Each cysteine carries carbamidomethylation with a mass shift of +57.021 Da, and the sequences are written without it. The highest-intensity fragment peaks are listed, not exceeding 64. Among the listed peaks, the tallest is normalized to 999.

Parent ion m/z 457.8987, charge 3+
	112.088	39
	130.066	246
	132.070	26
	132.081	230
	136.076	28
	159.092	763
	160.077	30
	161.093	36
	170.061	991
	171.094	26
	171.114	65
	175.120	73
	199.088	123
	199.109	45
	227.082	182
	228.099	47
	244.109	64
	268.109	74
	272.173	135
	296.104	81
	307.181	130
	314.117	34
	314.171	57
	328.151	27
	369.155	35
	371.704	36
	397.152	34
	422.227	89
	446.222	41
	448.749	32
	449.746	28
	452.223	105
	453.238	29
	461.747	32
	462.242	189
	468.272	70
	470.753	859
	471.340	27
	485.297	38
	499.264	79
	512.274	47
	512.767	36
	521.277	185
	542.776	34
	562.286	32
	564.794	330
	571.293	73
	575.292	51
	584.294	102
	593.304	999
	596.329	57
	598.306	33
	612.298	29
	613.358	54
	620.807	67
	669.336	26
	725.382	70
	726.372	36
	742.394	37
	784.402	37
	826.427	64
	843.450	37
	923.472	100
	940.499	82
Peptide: WGSTPTEQGRPR
Confidence: 0.99
Chemical formula: C58H90N20O19 | Calculated mass: 1370.6691 Da | Precursor mass error: +3.8 ppm | Explained intensity: 62% | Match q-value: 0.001 | Protein: Triacylglycerol hydrolase DDHD2 (DDHD2, O94830) | Position in protein: 181-192 | Neutral mass: 1370.674 Da | Order not shown by the fragments: G9-R10
Fragment annotation: 593.304 is y11²⁺, 470.753 is y8²⁺, 159.092 is imm. W, 564.794 is y10²⁺, 462.242 is y8-NH3²⁺, 521.277 is y9²⁺, 272.173 is y2, 307.181 is y5²⁺, 452.223 is precursor-NH3³⁺, 584.294 is y11-H2O²⁺, 923.472 is y8-NH3, 422.227 is y7²⁺, 940.499 is y8, 175.120 is y1, 468.272 is y4-NH3, 171.114 is internal TP-CO, 826.427 is y7-NH3, 244.109 is b2, 596.329 is y5-NH3, 613.358 is y5, 512.274 is y9-H2O²⁺, 199.109 is internal TP, 112.088 is imm. R-NH3, 485.297 is y4, 742.394 is y6, 843.450 is y7, 512.767 is y9-NH3²⁺, 371.704 is y6²⁺, 461.747 is y8-H2O²⁺, 328.151 is internal PTE, 669.336 is internal PTEQGR

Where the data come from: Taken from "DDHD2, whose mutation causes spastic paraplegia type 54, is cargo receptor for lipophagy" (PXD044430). Sample species: Homo sapiens. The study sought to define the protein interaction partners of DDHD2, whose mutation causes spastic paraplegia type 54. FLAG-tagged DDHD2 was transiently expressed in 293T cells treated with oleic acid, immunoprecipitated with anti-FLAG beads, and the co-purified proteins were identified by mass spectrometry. Conditions of this sample: strain: 293T; material: cell lysate; genotype: FLAG-DDHD2 overexpression; treatment: oleic acid; extract: anti-FLAG immunoprecipitation. Protease for the digest: trypsin. Instrument used: Orbitrap Fusion Lumos. Fragmentation used: HCD.